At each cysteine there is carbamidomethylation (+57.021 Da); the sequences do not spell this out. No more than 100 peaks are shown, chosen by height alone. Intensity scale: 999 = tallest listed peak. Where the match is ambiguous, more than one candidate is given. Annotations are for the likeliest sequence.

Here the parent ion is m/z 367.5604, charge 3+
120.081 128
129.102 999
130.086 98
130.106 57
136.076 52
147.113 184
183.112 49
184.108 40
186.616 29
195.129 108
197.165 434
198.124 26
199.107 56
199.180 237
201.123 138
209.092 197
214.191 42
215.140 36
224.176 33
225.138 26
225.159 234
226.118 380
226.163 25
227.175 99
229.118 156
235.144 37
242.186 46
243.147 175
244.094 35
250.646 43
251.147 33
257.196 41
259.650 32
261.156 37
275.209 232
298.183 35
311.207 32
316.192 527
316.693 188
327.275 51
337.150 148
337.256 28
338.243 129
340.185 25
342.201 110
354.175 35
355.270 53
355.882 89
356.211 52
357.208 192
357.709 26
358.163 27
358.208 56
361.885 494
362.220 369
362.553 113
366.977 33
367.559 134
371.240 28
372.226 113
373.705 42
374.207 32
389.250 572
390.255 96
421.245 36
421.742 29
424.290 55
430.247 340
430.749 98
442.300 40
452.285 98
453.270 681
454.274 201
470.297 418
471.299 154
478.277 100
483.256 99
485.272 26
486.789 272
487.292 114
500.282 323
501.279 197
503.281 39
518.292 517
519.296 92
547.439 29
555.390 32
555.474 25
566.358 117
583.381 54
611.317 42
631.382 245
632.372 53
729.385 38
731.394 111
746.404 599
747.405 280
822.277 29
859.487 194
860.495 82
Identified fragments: 147.113 -> y1 +K, 275.209 -> y2 +K, 389.250 -> y3 +N, 195.129 -> y3^2+, 518.292 -> y4 +E, 259.650 -> y4^2+, 631.382 -> y5 +L, 316.192 -> y5^2+, 746.404 -> y6 +D, 373.705 -> y6^2+, 859.487 -> y7 +L, 430.247 -> y7^2+, 486.789 -> y8^2+ +I, 242.186 -> b2 +KI, 355.270 -> b3 +L, 470.297 -> b4 +D, 583.381 -> b5 +L, 129.102 -> y1-18, 130.086 -> y1-17, 257.196 -> y2-18, 371.240 -> y3-18, 372.226 -> y3-17, 186.616 -> y3-17^2+, 500.282 -> y4-18, 250.646 -> y4-18^2+, 421.245 -> y7-18^2+, 478.277 -> y8-17^2+, 224.176 -> b2-18, 225.159 -> b2-17, 337.256 -> b3-18, 338.243 -> b3-17, 452.285 -> b4-18, 453.270 -> b4-17, 566.358 -> b5-17, 214.191 -> a2, 327.275 -> a3, 442.300 -> a4, 361.885 -> precursor-17^3+, 367.559 -> precursor^3+, 199.180 -> IL-28 internal, 201.123 -> LD-28 internal, 227.175 -> IL internal, 229.118 -> LD internal, 243.147 -> NK internal, 244.094 -> EN internal, 342.201 -> ILD internal, 358.163 -> DLE internal, 485.272 -> LENK internal, 130.106 -> y1-18 13C, 226.163 -> b2-17 13C, 316.693 -> y5^2+ 13C, 362.220 -> precursor-17^3+ 13C, 362.553 -> precursor-17^3+ 13C2, 374.207 -> y6^2+ 13C, 390.255 -> y3 13C, 430.749 -> y7^2+ 13C, 454.274 -> b4-17 13C, 471.299 -> b4 13C, 487.292 -> y8^2+ 13C, 519.296 -> y4 13C, 747.405 -> y6 13C, 860.495 -> y7 13C
Leading candidate: KILDLENKK, confident, 99%
PTMs: none; Calculated mass: 1099.6601 Da; Matched intensity: 79%; From protein: WD repeat-containing protein 53 (WDR53, Q7Z5U6); Location: 119-127; Organism: Homo sapiens; Neutral mass: 1099.659 Da

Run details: Organism: Homo sapiens. The technique used to fragment the peptides was HCD.